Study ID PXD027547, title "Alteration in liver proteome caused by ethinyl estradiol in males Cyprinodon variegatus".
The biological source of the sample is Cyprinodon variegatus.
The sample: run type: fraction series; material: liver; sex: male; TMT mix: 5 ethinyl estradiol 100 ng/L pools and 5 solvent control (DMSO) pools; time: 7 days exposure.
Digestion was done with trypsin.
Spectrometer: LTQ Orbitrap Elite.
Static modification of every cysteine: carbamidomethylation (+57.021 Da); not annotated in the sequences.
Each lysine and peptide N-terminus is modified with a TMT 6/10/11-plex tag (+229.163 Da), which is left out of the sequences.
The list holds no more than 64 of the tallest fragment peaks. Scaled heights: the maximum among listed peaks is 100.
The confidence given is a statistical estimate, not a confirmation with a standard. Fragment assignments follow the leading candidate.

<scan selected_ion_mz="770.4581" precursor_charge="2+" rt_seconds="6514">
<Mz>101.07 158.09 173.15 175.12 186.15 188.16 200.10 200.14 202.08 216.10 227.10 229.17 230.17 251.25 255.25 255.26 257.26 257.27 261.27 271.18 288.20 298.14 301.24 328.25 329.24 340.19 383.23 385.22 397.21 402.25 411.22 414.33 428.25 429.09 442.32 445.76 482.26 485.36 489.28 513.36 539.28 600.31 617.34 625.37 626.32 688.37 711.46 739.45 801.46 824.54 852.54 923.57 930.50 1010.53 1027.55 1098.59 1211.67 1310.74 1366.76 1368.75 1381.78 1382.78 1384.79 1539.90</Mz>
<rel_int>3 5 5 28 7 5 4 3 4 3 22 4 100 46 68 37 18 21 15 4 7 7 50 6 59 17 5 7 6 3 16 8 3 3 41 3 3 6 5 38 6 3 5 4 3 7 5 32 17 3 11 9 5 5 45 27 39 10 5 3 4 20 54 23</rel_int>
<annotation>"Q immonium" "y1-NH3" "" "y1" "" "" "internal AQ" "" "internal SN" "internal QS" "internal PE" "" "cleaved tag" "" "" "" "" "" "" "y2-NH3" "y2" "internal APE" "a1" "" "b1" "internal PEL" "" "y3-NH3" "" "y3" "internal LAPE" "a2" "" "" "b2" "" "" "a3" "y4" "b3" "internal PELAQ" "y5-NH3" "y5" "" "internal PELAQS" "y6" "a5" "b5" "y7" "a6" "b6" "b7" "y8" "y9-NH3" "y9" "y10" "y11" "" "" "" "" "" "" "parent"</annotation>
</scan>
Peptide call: VLAPELAQSNIR
Conf.: 0.99
Close rivals: none close
Mods: only the fixed ones
Formula: C65[13C]4H119N18[15N]O20
Explained intensity: 66%
Bonds covered: 11 of 11
From protein: Dehydrogenase/reductase (SDR family) member 4 (A0A3Q2DZ99)
Location: 195-206
Stretches of unproven order: none